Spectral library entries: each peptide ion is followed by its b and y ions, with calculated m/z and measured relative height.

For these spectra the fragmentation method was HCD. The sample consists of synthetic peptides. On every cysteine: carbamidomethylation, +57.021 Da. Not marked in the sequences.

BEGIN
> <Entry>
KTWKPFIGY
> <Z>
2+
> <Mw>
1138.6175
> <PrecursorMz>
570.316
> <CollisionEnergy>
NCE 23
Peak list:
182.081 (9) = y1
230.150 (17) = b2
239.103 (32) = y2
352.187 (11) = y3
394.726 (3) = b6++
416.229 (16) = b3
451.268 (41) = b7++
479.779 (20) = b8++
506.269 (5) = y8++
544.324 (28) = b4
596.308 (54) = y5
724.403 (14) = y6
788.445 (15) = b6
901.529 (29) = b7
910.482 (55) = y7
958.551 (10) = b8
1011.530 (100) = y8
END

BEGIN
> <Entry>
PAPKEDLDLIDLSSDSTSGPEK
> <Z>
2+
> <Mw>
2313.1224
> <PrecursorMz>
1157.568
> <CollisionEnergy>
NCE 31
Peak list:
147.113 (2) = y1
169.097 (8) = b2
373.208 (11) = y3
394.245 (3) = b4
430.230 (18) = y4
517.262 (13) = y5
523.287 (7) = b5
618.309 (7) = y6
638.314 (10) = b6
705.341 (20) = y7
751.398 (9) = b7
820.368 (5) = y8
866.425 (15) = b8
907.400 (14) = y9
979.509 (10) = b9
994.432 (26) = y10
1024.997 (3) = y19++
1073.524 (100) = y20++
1084.516 (3) = b21++
1092.594 (16) = b10
1107.516 (24) = y11
1109.042 (13) = y21++
1207.620 (9) = b11
1222.543 (44) = y12
1320.705 (7) = b12
1335.627 (20) = y13
1448.712 (19) = y14
1494.769 (2) = b14
1563.738 (15) = y15
1609.796 (2) = b15
1676.823 (10) = y16
1791.849 (5) = y17
1920.892 (8) = y18
END

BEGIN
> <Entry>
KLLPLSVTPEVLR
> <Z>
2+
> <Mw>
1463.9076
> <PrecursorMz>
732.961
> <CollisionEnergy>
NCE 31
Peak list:
175.119 (3) = y1
242.186 (4) = b2
355.270 (26) = b3
387.271 (2) = y3
555.830 (10) = y10++
565.407 (3) = b5
612.372 (9) = y11++
613.367 (7) = y5
652.439 (1) = b6
714.414 (10) = y6
751.508 (2) = b7
813.483 (7) = y7
852.555 (1) = b8
900.515 (19) = y8
1013.599 (9) = y9
1110.652 (100) = y10
1223.736 (11) = y11
1336.820 (4) = y12
END

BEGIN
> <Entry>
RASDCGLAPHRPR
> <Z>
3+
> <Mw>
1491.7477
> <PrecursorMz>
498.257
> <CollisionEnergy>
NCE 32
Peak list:
175.119 (16) = y1
272.172 (22) = y2
283.169 (3) = y4++
324.132 (5) = b6++
331.696 (67) = y5++
367.214 (18) = y6++
380.674 (5) = b7++
428.273 (7) = y3
430.204 (56) = b4
452.267 (5) = y8++
532.283 (100) = y9++
565.332 (9) = y4
589.796 (4) = y10++
611.299 (14) = b11++
633.312 (18) = y11++
647.257 (76) = b6
659.825 (7) = b12++
662.385 (44) = y5
668.831 (67) = y12++
733.422 (8) = y6
760.341 (39) = b7
831.378 (35) = b8
1065.489 (3) = b10
END

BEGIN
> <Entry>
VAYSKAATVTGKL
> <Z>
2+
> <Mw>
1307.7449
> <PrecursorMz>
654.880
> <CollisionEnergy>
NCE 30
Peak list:
260.197 (59) = y2
317.218 (63) = y3
334.176 (57) = b3
418.266 (70) = y4
421.208 (30) = b4
488.295 (25) = y10++
549.303 (21) = b5
589.332 (26) = b12++
618.382 (43) = y6
620.340 (37) = b6
689.419 (56) = y7
691.377 (41) = b7
760.456 (100) = y8
792.425 (36) = b8
888.551 (41) = y9
891.493 (51) = b9
975.583 (77) = y10
992.541 (34) = b10
1049.563 (50) = b11
END

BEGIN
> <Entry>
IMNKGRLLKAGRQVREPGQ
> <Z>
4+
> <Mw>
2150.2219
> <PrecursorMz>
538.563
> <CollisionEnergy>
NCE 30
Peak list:
147.076 (7) = y1
245.132 (4) = b2
301.151 (2) = y3
527.831 (2) = b9++
536.653 (1) = y14+++
549.294 (2) = y10++
555.660 (9) = y15+++
598.359 (9) = y16+++
613.342 (4) = y11++
617.700 (1) = b16+++
636.373 (100) = y17+++
669.884 (2) = y12++
680.053 (85) = y18+++
685.363 (1) = y6
726.426 (2) = y13++
END